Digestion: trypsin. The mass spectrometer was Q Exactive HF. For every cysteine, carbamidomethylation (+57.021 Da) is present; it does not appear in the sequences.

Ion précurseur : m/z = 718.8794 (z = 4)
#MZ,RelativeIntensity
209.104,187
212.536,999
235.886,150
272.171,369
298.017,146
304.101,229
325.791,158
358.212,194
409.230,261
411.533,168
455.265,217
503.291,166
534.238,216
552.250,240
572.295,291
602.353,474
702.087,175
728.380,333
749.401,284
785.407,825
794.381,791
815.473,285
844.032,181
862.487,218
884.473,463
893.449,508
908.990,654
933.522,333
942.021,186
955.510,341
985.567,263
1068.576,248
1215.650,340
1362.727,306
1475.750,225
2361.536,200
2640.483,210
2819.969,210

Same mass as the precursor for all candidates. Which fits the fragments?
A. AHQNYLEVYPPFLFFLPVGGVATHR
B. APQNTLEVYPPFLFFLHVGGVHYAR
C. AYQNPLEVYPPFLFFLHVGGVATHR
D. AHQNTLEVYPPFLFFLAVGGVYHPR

AHQNTLEVYPPFLFFLAVGGVYHPR (D).

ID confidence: very strong
Fragment assignments:
272.17  y2
409.23  y3
572.30  y4
728.38  y6
785.41  y7
884.47  y8
955.51  y9
1068.58  y10
1215.65  y11
1362.73  y12
908.99  y16++
209.10  b2
552.25  b5
794.38  b7
893.45  b8
534.24  b5-H2O
358.21  internal PFL
455.27  internal PPFL
749.40  internal PPFLFF